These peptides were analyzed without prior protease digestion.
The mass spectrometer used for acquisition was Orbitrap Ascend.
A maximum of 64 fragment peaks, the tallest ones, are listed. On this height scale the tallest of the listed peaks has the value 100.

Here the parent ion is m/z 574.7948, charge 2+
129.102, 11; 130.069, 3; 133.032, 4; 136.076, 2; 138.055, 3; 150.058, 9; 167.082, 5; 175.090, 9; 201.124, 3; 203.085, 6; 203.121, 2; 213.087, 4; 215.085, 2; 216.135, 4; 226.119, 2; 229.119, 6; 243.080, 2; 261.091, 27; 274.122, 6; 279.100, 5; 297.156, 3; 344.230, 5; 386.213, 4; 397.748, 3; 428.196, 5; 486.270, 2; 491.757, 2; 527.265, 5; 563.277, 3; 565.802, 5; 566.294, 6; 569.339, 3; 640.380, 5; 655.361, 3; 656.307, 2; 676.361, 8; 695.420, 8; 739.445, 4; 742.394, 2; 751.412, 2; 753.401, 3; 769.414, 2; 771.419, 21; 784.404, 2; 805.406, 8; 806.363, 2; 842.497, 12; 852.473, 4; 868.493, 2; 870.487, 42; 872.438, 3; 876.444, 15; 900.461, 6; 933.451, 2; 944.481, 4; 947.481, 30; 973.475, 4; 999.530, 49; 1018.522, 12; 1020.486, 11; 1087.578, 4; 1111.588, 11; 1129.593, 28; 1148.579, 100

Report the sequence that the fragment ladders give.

A neutral mass of 1147.575 Da follows from the precursor at m/z 574.7948 with charge 2+.

Beginning at water plus a proton (19.018), read the y ions from the C-terminus:
y1 150.058: +131.040 = M
y2 279.100: +129.042 = E
y? 933.451: +654.351 = residues left unassigned
y? 1020.486: +87.035 = S
Intact peptide (MH+) less the final y ion: 128.10 = K

b ions: N-terminus first, starting mass one proton (1.007):
b2 216.135: +215.128 = a gap that may be K + S (this step gives no order)
b3 344.230: +128.095 = K
b? 569.339: +225.109 = a gap that may be P + Q (this step gives no order)
b? 640.380: +71.041 = A
b? 771.419: +131.039 = M
b? 870.487: +99.068 = V
b? 999.530: +129.043 = E
Taking water and the last b ion from MH+ leaves 131.04 = M

Putting the steps together: KSK{225.109}AMVEM. This is not a full sequence.

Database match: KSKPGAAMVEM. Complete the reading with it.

225.109 = PGA (calculated 225.111)
Total: 1147.573 Da calculated, 1147.575 Da from the precursor.

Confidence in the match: very strong
Labelled peaks: {"y1": 150.06, "b2": 216.14, "internal PGA": 226.12, "y2-H2O": 261.09, "internal AAM": 274.12, "y2": 279.10, "internal PGAA": 297.16, "b3": 344.23, "b8^2+": 386.21, "internal PGAAM": 428.20, "b10-NH3^2+": 491.76, "internal PGAAMV": 527.27, "b6": 569.34, "b7": 640.38, "b8-H2O": 753.40, "b8": 771.42, "a9": 842.50, "b9-H2O": 852.47, "b9": 870.49, "y9": 933.45, "b10": 999.53, "y10": 1020.49, "precursor": 1148.58}